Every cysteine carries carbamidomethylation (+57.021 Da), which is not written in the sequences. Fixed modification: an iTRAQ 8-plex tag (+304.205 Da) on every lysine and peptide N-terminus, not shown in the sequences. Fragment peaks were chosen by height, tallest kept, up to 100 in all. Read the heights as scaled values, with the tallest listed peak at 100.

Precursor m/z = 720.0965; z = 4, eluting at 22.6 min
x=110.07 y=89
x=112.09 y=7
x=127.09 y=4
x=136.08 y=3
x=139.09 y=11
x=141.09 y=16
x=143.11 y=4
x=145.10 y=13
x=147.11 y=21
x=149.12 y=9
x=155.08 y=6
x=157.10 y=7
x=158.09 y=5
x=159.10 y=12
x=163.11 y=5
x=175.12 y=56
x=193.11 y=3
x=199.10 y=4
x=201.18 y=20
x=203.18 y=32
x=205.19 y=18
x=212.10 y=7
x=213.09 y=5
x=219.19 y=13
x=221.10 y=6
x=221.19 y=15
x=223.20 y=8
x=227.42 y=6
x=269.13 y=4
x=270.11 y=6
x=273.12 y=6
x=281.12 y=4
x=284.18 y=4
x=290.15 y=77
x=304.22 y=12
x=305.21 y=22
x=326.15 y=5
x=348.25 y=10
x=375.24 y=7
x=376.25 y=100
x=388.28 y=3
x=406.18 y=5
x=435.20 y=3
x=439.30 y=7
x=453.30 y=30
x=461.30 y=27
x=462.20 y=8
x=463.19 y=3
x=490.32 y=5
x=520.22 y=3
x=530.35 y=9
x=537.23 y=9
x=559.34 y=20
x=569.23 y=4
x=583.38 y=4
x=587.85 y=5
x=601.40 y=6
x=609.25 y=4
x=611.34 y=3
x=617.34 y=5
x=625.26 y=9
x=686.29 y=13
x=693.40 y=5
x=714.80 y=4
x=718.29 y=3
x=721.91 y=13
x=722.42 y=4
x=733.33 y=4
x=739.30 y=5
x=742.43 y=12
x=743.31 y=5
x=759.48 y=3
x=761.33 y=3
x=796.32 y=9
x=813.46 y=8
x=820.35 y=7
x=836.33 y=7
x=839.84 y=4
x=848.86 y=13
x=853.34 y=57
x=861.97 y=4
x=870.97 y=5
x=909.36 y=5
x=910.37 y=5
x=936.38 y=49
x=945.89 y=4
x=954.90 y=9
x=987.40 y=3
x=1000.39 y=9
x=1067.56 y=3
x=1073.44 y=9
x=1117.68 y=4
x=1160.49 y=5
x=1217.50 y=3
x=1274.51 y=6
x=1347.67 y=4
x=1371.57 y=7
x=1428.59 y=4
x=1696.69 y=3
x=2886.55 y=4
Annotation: 175.12 y1 +R, 290.15 y2 +D, 462.20 y4 +GD, 625.26 y5 +Y, 739.30 y6 +N, 796.32 y7 +G, 853.34 y8 +G, 1000.39 y9 +M[Oxidation], 569.23 y10^2 +H, 718.29 y14^2, 376.25 b1 +A, 453.30 b3^2 +PK, 1117.68 b5 +PD, 559.34 b5^2, 587.85 b6^2 +G, 693.40 b9^2 +PGG, 721.91 b10^2 +G, 870.97 b14^2, 158.09 y1-NH3, 273.12 y2-NH3, 836.33 y8-NH3, 936.38 y9-CH4SO, 1073.44 y10-CH4SO, 537.23 y10-CH4SO^2, 1274.51 y13-CH4SO, 1371.57 y14-CH4SO, 686.29 y14-CH4SO^2, 1428.59 y15-CH4SO, 861.97 b14-H2O^2, 348.25 a1, 127.09 int GP-CO, 155.08 int GP, 212.10 int GPG, 213.09 int PD, 269.13 int GPGG, 270.11 int PDG, 110.07 immonium H, 112.09 immonium R-NH3, 136.08 immonium Y
Candidate sequences: {"APKPDGPGGGPGGSHM[Oxidation]GGNYGDDR": 0.99}
Modified residues: oxidation on M16
Elemental formula: C106[13C]14H185N37[15N]2O41S
Calculated monoisotopic mass: 2876.3721 Da
Explained intensity: 59%
Cleavages seen: 15 of 23
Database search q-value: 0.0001
Order not fixed by the main ion series: P2-K3, P4-D5, P7-G9, P11-S14, G21-D22

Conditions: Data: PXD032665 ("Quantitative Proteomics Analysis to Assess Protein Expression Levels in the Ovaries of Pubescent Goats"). The sample was taken from Capra hircus. Experimental condition: strain: Anhui white goat; material: ovary; itraq mix: prepubertal and pubertal ovaries. For digestion, trypsin was used. For these measurements the instrument was Q Exactive HF.